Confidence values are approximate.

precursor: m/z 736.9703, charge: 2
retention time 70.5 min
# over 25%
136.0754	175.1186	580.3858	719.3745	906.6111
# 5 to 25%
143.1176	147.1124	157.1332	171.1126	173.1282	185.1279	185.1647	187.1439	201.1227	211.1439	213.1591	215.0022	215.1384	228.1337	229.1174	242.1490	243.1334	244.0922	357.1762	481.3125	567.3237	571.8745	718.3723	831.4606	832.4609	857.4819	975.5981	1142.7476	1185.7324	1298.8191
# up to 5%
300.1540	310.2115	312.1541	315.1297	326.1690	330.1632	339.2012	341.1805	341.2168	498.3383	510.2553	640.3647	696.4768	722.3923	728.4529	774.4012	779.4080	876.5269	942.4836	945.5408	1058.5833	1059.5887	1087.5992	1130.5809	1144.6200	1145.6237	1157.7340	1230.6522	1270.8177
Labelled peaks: {"157.13": "a_2", "175.12": "y_1", "185.13": "b_2", "185.16": "internal LV-CO", "211.14": "internal PL", "213.16": "internal LV", "310.21": "internal PLV", "481.31": "y_4-NH3", "498.34": "y_4", "567.32": "b_5", "571.87": "y_10-NH3 2+", "580.39": "y_10 2+", "696.48": "y_6", "728.45": "prec-NH3 2+", "876.53": "b_8", "906.61": "y_8", "975.60": "b_9", "1142.75": "y_10-NH3", "1157.73": "a_11", "1185.73": "b_11", "1270.82": "a_12", "1298.82": "b_12"}
Shortlist:
1. LAEPRPLVVPILR: confident
Mods: none; Formula: C69H121N19O16; Precursor error: +1.5 ppm; Share of listed intensity explained: 48%; Bond coverage: 8 of 12; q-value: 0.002; Observed mass: 1471.926 Da; Residues the ladder does not order: L1-A2, P4-R5, P6-L7, P10-I11

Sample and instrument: The peptides result from digestion with trypsin. The instrument used was Q Exactive.